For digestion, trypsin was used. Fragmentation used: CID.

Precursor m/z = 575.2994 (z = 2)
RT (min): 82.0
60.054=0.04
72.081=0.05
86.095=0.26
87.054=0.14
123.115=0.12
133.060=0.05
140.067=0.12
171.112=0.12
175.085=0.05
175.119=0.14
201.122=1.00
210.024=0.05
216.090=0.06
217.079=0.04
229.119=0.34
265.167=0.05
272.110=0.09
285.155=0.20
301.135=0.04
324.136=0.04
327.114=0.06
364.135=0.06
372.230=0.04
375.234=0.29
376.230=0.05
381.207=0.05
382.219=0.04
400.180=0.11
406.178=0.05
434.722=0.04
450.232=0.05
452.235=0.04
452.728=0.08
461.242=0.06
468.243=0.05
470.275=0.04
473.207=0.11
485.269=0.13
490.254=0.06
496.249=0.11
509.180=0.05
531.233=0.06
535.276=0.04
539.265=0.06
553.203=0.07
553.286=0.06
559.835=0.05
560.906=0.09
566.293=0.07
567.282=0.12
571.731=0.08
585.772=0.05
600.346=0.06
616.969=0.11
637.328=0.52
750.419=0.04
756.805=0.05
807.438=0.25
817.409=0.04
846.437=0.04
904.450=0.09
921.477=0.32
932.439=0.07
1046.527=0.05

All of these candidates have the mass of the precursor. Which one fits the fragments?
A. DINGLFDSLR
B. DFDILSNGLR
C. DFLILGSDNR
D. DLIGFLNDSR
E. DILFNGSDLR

The peptide is DINGLFDSLR (A). The b and y ions that match come to 10 for A, 1 for B, 1 for C, 4 for D and 5 for E.

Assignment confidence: 0.99
Marked peaks: y1 (175.119); y3 (375.234); y4 (490.254); y5 (637.328); y6 (750.419); y7 (807.438); y8 (921.477); y8++ (461.242); b2 (229.119); b4 (400.180); y8-NH3 (904.450); y8-H2O++ (452.235); y8-NH3++ (452.728); a2 (201.122); parent-H2O++ (566.293); int(GL) (171.112); int(ING) (285.155); immonium L/I (86.095)